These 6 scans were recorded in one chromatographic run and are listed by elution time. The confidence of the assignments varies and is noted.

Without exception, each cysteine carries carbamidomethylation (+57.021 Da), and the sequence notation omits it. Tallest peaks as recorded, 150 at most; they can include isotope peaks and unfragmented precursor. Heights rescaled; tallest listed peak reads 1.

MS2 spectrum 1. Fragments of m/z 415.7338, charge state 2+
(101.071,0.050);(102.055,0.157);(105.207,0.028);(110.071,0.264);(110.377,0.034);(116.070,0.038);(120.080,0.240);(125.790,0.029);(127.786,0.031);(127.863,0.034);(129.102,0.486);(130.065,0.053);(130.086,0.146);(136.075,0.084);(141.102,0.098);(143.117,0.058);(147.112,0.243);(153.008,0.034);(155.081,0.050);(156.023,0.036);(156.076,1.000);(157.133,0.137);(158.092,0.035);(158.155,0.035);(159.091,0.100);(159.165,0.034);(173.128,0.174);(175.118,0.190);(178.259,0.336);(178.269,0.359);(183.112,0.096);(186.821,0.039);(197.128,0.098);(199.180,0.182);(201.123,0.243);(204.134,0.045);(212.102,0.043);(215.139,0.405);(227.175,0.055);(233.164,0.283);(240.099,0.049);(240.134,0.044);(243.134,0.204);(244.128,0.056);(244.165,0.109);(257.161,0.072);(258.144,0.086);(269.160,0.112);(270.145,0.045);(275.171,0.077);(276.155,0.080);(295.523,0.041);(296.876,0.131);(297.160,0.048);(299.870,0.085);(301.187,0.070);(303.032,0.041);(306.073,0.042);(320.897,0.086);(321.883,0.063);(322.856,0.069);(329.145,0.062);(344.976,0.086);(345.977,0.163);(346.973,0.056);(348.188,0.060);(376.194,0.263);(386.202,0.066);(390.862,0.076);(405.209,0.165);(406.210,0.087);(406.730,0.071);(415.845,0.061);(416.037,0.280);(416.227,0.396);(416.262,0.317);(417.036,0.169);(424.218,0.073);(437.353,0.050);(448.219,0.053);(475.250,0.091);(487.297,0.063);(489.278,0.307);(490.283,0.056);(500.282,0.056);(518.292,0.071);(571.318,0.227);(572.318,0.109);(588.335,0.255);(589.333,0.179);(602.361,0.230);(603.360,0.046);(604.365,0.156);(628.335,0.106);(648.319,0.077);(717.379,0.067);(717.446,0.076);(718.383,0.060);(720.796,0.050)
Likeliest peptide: LELAEQK
How sure: 0.80
Peak identities:
- y1+, 147.11
- y2+, 275.17
- y4+, 475.25
- y5+, 588.34
- y6+, 717.38
- b2+, 243.13
- y1-H2O+, 129.10
- y1-NH3+, 130.09
- y2-H2O+, 257.16
- y2-NH3+, 258.14
- y3-H2O+, 386.20
- a2+, 215.14
- precursor-H2O++, 406.73
- imm. Q, 101.07
- imm. E, 102.06
- y6+ iso1, 718.38
Likely interfering peptide: ELALGSNK (2+, m/z 416.23): y3+ 348.19, y4+ 405.21, y5+ 518.29, y6+ 589.33

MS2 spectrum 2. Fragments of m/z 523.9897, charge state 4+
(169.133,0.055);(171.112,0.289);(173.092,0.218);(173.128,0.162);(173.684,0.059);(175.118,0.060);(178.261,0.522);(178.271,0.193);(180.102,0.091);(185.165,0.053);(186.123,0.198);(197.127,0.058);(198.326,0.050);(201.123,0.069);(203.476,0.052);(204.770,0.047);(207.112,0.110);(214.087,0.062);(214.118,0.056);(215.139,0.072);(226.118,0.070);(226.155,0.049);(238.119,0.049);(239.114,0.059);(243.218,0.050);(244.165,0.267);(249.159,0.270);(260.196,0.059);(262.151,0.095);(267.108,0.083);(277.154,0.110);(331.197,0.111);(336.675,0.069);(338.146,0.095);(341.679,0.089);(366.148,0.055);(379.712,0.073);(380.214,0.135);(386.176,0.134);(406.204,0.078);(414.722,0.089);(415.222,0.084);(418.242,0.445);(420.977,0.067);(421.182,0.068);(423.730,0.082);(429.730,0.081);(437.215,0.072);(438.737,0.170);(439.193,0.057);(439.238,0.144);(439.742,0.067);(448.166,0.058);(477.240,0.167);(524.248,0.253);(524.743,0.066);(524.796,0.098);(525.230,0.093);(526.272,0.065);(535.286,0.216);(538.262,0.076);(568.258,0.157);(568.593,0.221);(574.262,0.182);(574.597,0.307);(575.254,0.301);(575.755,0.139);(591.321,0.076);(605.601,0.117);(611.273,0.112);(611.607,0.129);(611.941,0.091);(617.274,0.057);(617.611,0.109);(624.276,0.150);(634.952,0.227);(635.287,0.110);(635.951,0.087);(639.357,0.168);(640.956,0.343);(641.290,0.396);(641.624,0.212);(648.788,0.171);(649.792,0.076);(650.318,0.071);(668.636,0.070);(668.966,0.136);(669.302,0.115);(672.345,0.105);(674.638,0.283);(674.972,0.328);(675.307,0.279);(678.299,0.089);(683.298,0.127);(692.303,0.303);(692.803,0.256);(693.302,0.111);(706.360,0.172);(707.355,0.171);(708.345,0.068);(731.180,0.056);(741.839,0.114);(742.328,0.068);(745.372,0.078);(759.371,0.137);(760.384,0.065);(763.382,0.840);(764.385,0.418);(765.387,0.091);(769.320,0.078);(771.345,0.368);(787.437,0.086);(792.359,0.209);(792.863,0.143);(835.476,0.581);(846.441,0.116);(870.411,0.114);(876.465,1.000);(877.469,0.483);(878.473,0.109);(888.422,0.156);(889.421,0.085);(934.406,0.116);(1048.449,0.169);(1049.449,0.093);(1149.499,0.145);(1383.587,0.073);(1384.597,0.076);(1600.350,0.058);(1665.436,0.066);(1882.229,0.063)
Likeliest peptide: ATAEHTVSFTCESHGFSPK
How sure: 0.99
Peak identities:
- y2+, 244.17
- y3+, 331.20
- y5+, 535.29
- y6+, 672.35
- y6++, 336.68
- y7+, 759.37
- y8+, 888.42
- y9+, 1048.45
- y10+, 1149.50
- y10++, 575.25
- y11++, 648.79
- y12+, 1383.59
- y12++, 692.30
- y13++, 741.84
- y14++, 792.36
- y15+++, 574.26
- y17+++, 640.96
- y18+++, 674.64
- b2+, 173.09
- b6+, 611.27
- y2-H2O+, 226.16
- y8-H2O+, 870.41
- y12-H2O++, 683.30
- b3-H2O+, 226.12
- internal-AEH, 338.15
- internal-TAEH, 439.19
- y15+++ iso1, 574.60
- y10++ iso1, 575.76
- y17+++ iso1, 641.29
- y17+++ iso2, 641.62
- y18+++ iso1, 674.97
- y18+++ iso2, 675.31
- y12++ iso1, 692.80
- y12++ iso2, 693.30
- y14++ iso1, 792.86
- y8+ iso1, 889.42
- y9+ iso1, 1049.45
- y12+ iso1, 1384.60

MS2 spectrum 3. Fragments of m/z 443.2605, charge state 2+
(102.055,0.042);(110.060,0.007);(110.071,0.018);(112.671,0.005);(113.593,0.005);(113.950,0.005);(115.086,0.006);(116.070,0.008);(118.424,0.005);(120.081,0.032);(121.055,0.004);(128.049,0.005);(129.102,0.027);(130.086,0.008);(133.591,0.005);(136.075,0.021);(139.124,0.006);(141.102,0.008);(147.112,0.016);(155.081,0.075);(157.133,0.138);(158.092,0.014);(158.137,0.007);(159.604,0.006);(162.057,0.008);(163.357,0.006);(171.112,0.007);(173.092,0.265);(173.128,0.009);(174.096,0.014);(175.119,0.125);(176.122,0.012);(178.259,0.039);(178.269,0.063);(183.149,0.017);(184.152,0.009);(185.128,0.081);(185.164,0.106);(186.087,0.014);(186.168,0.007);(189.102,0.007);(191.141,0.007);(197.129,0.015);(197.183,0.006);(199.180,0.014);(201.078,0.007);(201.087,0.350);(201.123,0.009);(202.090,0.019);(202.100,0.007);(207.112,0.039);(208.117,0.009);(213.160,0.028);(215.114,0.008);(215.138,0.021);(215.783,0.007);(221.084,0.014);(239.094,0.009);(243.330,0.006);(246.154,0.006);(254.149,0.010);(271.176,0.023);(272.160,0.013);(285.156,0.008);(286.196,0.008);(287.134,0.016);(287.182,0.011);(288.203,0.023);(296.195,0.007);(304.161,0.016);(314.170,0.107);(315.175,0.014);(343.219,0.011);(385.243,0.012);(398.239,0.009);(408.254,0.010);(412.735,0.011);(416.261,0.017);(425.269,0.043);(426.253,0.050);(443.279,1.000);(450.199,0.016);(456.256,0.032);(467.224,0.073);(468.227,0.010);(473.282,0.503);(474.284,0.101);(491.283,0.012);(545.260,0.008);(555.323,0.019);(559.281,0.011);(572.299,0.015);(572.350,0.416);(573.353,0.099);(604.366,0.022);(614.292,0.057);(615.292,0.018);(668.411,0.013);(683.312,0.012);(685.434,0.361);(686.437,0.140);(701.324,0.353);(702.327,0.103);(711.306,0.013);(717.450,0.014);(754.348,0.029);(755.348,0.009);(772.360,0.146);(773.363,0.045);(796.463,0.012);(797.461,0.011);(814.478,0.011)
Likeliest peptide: AELVGQLR
How sure: 0.99
Peak identities:
- y1+, 175.12
- y2+, 288.20
- y3+, 416.26
- y4+, 473.28
- y5+, 572.35
- y6+, 685.43
- y6++, 343.22
- y7+, 814.48
- b2+, 201.09
- b3+, 314.17
- y1-NH3+, 158.09
- y2-NH3+, 271.18
- y4-NH3+, 456.26
- y5-NH3+, 555.32
- y6-NH3+, 668.41
- y7-H2O+, 796.46
- a2+, 173.09
- internal-LV-CO, 185.16
- internal-GQ, 186.09
- internal-LV, 213.16
- internal-VGQ, 285.16
- internal-LVGQ, 398.24
- imm. E, 102.06
- a2+ iso1, 174.10
- y1+ iso1, 176.12
- internal-LV-CO iso1, 186.17
- b2+ iso1, 202.09
- b3+ iso1, 315.18
- y4+ iso1, 474.28
- y5+ iso1, 573.35
- y6+ iso1, 686.44
- y7-H2O+ iso1, 797.46

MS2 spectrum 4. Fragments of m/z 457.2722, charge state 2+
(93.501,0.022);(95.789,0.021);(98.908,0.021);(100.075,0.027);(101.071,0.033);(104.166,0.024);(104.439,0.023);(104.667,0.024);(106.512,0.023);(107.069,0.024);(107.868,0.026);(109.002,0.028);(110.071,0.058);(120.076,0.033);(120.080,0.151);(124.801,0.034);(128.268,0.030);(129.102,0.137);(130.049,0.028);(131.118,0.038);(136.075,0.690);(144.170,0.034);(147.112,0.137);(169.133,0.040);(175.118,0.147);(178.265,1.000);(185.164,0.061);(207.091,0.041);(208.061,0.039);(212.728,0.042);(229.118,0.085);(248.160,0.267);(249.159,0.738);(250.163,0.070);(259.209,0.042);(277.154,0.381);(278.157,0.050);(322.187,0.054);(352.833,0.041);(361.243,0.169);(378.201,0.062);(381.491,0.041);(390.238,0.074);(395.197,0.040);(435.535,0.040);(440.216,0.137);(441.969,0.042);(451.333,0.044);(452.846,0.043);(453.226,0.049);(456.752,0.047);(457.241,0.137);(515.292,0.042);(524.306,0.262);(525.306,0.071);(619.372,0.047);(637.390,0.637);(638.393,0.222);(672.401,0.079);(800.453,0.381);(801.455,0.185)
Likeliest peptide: IYLYLTK
How sure: 0.95
Peak identities:
- y1+, 147.11
- y2+, 248.16
- y3+, 361.24
- y4+, 524.31
- y5+, 637.39
- y6+, 800.45
- b2+, 277.15
- b3+, 390.24
- y1-H2O+, 129.10
- a2+, 249.16
- internal-YLT, 378.20
- internal-YLY, 440.22
- imm. Y, 136.08
- a2+ iso1, 250.16
- b2+ iso1, 278.16
- y4+ iso1, 525.31
- y5+ iso1, 638.39
- y6+ iso1, 801.46

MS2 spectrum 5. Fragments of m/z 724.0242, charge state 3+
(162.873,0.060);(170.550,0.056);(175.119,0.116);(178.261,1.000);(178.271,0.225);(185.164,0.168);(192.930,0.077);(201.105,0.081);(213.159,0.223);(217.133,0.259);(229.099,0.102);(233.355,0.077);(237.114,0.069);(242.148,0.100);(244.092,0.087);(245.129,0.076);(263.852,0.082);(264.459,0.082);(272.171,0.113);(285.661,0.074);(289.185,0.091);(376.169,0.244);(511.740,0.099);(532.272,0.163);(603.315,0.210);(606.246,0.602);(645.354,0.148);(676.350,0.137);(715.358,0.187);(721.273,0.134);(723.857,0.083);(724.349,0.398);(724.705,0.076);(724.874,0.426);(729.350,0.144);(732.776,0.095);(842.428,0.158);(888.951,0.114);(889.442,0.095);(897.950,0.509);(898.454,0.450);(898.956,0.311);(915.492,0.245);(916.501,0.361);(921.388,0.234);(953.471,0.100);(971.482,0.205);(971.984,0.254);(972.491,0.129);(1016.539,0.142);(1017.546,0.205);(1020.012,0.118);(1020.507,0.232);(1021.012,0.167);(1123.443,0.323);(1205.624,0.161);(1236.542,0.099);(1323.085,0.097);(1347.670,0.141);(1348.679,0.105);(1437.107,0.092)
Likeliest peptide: MPFPVNHGASSEGTLLQDAAK
How sure: 0.90
Peak identities:
- y3+, 289.19
- y5+, 532.27
- y6+, 645.35
- y9+, 916.50
- y14+, 1347.67
- y18++, 897.95
- y19++, 971.48
- y20++, 1020.01
- b2+, 229.10
- b3+, 376.17
- y18-H2O++, 888.95
- y18-NH3++, 889.44
- b12-H2O+, 1236.54
- a2+, 201.11
- y18++ iso1, 898.45
- y18++ iso2, 898.96
- y19++ iso1, 971.98
- y19++ iso2, 972.49
- y20++ iso1, 1020.51
- y20++ iso2, 1021.01
- y14+ iso1, 1348.68

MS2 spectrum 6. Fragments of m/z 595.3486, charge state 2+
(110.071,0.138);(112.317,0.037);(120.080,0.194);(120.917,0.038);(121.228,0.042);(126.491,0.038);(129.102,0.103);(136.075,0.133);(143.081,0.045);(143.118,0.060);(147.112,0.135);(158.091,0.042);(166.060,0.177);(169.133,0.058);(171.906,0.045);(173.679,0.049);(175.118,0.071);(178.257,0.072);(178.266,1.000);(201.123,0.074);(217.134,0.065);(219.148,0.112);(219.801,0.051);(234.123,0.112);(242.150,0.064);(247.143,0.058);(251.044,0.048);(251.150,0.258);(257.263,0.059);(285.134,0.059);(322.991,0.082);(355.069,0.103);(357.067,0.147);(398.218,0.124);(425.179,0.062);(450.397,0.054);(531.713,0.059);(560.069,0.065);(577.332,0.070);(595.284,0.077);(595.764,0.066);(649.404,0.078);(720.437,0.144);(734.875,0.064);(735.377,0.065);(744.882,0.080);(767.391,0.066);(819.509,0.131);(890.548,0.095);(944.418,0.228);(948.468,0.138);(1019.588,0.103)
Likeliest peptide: VAEAVATFLIR
How sure: 0.99
Peak identities:
- y1+, 175.12
- y5+, 649.40
- y6+, 720.44
- y7+, 819.51
- y8+, 890.55
- y9+, 1019.59
- y1-NH3+, 158.09
- a2+, 143.12
- imm. F, 120.08

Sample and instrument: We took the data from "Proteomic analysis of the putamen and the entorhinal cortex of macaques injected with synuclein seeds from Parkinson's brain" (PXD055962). Baboons were injected in the striatum with small or large alpha-synuclein proteopathic seeds purified from Parkinson's disease brains to study prion-like spreading in primates. Proteomics of the putamen (local) and entorhinal cortex (distant) was performed to assess temporal and spatial responses to seed injection. The sample: organism: Papio (baboon). The sample was digested using trypsin. Mass spectrometer Orbitrap Fusion Lumos, fragmentation HCD.